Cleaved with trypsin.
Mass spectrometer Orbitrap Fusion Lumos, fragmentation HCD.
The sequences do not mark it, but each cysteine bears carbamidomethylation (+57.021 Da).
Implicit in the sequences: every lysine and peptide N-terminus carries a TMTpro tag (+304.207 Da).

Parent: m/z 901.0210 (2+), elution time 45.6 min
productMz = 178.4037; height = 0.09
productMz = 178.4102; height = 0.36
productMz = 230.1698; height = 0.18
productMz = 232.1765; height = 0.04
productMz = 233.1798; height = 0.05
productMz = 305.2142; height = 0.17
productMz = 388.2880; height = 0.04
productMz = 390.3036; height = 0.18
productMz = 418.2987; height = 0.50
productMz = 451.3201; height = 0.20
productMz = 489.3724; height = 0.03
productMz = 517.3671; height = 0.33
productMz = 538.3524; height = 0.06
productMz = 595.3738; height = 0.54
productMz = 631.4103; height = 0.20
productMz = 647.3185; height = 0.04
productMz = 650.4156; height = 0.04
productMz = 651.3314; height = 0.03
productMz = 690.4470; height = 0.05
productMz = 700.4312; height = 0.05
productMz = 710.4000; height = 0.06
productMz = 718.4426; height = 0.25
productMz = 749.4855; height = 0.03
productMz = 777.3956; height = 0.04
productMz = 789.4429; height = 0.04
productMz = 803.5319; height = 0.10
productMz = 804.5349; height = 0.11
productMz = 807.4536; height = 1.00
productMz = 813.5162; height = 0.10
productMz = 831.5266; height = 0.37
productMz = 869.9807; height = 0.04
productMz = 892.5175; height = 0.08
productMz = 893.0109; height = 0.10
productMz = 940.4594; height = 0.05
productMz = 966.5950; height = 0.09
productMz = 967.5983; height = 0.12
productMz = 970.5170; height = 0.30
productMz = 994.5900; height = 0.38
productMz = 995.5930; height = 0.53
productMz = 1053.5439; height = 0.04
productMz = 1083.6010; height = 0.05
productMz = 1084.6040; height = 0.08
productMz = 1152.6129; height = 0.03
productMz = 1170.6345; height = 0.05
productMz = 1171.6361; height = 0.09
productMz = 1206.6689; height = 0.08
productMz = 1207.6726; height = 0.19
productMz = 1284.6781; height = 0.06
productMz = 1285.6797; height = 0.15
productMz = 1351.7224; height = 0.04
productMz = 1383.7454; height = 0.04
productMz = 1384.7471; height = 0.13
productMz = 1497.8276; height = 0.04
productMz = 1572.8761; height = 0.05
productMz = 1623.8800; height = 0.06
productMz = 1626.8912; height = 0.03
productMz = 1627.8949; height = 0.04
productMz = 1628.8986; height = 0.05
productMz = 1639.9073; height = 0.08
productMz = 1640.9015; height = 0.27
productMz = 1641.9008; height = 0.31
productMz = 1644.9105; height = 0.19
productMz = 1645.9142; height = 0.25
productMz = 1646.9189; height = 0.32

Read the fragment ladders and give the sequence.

Precursor m/z = 901.0210, charge = 2+, neutral mass = 1800.027 Da.

y series from the C-terminal end, starting value H2O + H+ (19.018):
y1 451.3201: +432.3023 = K(+304.21)
y2 538.3524: +87.0323 = S
y3 595.3738: +57.0214 = G
y4 710.4000: +115.0262 = D
y5 807.4536: +97.0536 = P
y6 970.5170: +163.0634 = Y
y7 1083.6010: +113.0840 = L/I
y8 1170.6345: +87.0335 = S
y9 1284.6781: +114.0436 = N
y10 1383.7454: +99.0673 = V
Taking the last y ion from MH+ leaves 417.29 = L/I with the terminal +304.21

b fragments, read from the N-terminus, starting with one proton (1.007):
b1 418.2987: +417.2914 = L/I with the terminal +304.21
b2 517.3671: +99.0684 = V
b3 631.4103: +114.0432 = N
b4 718.4426: +87.0323 = S
b5 831.5266: +113.0840 = L/I
b6 994.5900: +163.0634 = Y
b8 1206.6689: +212.0789 = a gap that fits D + P (order open)
Last b -> MH+ - H2O (whole peptide): 576.36 = an unresolved gap

The matched peptide reads LVNSLYPDGSK and has a calculated mass of 1800.028 Da. Note that the steps do not separate L from I.

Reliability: 99%
Labelled peaks: 305.2142 whole tag; 390.3036 a1; 418.2987 b1; 451.3201 y1; 489.3724 a2; 517.3671 b2; 538.3524 y2; 595.3738 y3; 631.4103 b3; 690.4470 a4; 700.4312 b4-H2O; 710.4000 y4; 718.4426 b4; 789.4429 y5-H2O; 803.5319 a5; 804.5349 a5 iso1; 807.4536 y5; 813.5162 b5-H2O; 831.5266 b5; 966.5950 a6; 970.5170 y6; 994.5900 b6; 1083.6010 y7; 1152.6129 y8-H2O; 1170.6345 y8; 1206.6689 b8; 1284.6781 y9; 1383.7454 y10